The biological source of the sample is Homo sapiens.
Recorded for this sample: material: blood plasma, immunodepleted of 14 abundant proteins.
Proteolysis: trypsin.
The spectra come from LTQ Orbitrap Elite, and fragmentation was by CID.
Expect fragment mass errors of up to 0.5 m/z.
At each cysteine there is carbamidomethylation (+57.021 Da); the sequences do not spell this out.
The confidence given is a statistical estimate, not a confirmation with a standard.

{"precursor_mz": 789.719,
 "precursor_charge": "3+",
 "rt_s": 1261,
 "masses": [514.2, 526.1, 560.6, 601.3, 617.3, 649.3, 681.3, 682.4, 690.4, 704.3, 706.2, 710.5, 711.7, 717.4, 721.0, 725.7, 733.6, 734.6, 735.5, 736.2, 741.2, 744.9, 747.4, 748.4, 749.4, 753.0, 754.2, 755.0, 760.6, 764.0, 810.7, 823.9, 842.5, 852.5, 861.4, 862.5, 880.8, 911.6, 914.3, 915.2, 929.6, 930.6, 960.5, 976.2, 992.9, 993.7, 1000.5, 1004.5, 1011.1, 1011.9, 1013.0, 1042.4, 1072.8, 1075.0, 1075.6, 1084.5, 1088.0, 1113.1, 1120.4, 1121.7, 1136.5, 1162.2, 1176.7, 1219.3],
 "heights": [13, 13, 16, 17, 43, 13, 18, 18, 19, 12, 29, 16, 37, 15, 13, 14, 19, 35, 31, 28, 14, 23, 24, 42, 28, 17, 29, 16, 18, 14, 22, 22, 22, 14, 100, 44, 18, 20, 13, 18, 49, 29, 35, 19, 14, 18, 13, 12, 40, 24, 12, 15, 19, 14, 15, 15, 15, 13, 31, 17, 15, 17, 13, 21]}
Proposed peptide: AFQYHSKEQQCVIMAENRK
How sure: 99%
Mods: only the fixed ones; Formula: C101H159N31O31S2; Calculated monoisotopic mass: 2366.1260 Da; Share of listed intensity explained: 33%; Bond coverage: 10 of 18; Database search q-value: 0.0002; Neutral mass: 2366.135 Da; Order taken from the database: A1-F2, H5-Q10, N17-K19
Fragment annotation: 617.3 -> y5, 748.4 -> y6, 861.4 -> y7, 960.5 -> y8, 1120.4 -> y9, 929.6 -> y15^2, 1011.1 -> y16^2, 1075.0 -> y17^2, 704.3 -> b11^2, 810.7 -> b13^2, 911.6 -> b15^2, 976.2 -> b16^2, 862.5 -> y7 M+1